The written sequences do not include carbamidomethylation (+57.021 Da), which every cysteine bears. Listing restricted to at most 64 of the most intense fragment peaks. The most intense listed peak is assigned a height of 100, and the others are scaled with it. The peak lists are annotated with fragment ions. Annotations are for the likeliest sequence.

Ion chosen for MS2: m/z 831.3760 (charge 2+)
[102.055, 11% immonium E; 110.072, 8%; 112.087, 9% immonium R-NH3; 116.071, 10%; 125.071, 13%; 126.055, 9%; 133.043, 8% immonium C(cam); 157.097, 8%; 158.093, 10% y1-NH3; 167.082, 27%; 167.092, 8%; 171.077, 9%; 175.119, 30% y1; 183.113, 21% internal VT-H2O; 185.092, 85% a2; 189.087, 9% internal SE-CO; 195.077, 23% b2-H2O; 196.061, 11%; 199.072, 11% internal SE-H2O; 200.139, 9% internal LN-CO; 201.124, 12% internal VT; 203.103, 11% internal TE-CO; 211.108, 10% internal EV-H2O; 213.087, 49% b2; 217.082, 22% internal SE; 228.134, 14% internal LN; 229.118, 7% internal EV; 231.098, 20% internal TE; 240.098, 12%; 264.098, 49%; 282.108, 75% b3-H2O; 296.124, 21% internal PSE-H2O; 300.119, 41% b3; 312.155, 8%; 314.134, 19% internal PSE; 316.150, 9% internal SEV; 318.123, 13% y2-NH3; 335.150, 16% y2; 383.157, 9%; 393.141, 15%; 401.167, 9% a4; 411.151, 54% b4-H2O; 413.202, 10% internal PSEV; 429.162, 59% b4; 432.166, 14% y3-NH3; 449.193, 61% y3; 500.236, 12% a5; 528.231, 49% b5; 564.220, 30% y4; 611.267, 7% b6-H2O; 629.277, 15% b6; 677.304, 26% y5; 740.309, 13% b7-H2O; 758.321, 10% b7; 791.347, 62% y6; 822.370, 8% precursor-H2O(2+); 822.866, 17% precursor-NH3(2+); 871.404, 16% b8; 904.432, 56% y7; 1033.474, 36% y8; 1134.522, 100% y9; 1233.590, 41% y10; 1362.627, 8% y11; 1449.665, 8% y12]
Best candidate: DPSEVTELNLDNCR
Confidence in the match: confident
Chemical formula: C66H108N20O28S
Explained intensity: 87%
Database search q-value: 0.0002
From protein: Bm5853 (Bm5853, A0A1I9GDI3)
Taxon: Brugia malayi
Observed mass: 1660.737 Da
Order not fixed by the main ion series: D1-P2

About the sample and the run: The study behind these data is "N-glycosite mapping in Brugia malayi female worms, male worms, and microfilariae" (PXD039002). The sample is from Brugia malayi. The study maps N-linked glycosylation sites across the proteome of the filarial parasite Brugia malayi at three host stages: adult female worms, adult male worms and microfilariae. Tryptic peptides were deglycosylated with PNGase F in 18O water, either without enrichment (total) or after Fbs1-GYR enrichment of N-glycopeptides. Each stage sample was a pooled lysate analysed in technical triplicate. Sample details: material: microfilariae; time: microfilariae; treatment: PNGase F deglycosylation in 18O water; extract: total tryptic peptides (no enrichment). Proteins were digested with trypsin. Instrument: Q Exactive (fragmentation by HCD).